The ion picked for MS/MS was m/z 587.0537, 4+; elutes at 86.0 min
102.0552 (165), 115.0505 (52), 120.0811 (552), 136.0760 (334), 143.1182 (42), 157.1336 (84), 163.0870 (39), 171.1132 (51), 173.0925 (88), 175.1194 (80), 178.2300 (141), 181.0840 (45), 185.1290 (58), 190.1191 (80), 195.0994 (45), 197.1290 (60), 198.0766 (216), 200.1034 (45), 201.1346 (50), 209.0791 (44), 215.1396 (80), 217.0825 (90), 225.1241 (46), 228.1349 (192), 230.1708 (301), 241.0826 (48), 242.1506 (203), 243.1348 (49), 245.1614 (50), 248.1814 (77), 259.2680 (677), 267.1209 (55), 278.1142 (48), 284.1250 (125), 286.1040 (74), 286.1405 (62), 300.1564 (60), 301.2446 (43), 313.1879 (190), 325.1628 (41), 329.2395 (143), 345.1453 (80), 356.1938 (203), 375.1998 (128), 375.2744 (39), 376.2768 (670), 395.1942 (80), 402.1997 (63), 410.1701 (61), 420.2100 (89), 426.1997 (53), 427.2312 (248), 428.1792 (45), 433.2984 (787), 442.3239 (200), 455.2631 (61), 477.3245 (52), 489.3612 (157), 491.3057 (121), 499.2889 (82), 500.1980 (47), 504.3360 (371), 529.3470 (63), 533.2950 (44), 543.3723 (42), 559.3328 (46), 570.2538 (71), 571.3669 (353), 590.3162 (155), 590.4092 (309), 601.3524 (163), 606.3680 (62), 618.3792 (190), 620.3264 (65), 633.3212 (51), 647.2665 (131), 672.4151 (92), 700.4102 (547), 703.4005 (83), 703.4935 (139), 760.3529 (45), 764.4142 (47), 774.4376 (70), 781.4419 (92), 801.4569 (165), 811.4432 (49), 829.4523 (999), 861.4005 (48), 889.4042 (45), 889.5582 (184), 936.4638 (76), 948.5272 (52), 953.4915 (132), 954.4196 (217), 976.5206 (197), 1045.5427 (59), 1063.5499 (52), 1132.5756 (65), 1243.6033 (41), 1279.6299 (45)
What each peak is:
376.2768: y1+
433.2984: y2+
504.3360: y3+
618.3792: y4+
781.4419: y5+
953.4915: y7+
329.2395: b1+
442.3239: b2+
571.3669: b3+
700.4102: b4+
829.4523: b5+
976.5206: b6+
1063.5499: b7+
1279.6299: b9+
601.3524: y4-NH3+
764.4142: y5-NH3+
936.4638: y7-NH3+
633.3212: y10-NH3++
811.4432: b5-H2O+
1045.5427: b7-H2O+
1132.5756: b8-H2O+
301.2446: a1+
543.3723: a3+
672.4151: a4+
801.4569: a5+
948.5272: a6+
143.1182: internal LG-CO
171.1132: internal LG
215.1396: internal LE-CO
217.0825: internal SE
225.1241: internal LE-H2O
243.1348: internal LE
278.1142: internal YN
286.1405: internal LGD
300.1564: internal ELG
102.0552: imm. E
120.0811: imm. F
136.0760: imm. Y
230.1708: whole tag
Candidates: {"(+229.16)-VLEEEFSSELGDYNAGK(+229.16)": "99%"}
Elemental formula: C98[13C]8H163N21[15N]2O36
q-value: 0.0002
Taxon: Bacillus subtilis
Measured neutral mass: 2344.186 Da
Residues the ladder does not order: S8-E9, G11-D12

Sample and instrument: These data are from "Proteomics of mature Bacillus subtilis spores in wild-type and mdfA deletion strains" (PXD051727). The sample was prepared from Bacillus subtilis PY79. The study asks how metabolic differentiation during sporulation, which depends on the mdfA (yjbA) gene, affects the proteome of mature Bacillus subtilis spores. Wild-type and mdfA deletion spores were labelled with two TMT10plex tags (129C and 130N), combined, and split into eight high-pH reversed-phase fractions. Spores lysed in 8 M urea, reduced with TCEP, alkylated with chloroacetamide, digested with LysC and trypsin, C18 desalted, TMT10plex labelled, high-pH reversed-phase fractionated into 8 fractions; nano-UPLC C18 with Orbitrap Fusion Lumos HCD data-dependent acquisition. Experimental condition: strain: PY79; material: mature spores; extract: high pH reversed-phase peptide fraction; fraction: 2. The proteins had been digested by trypsin.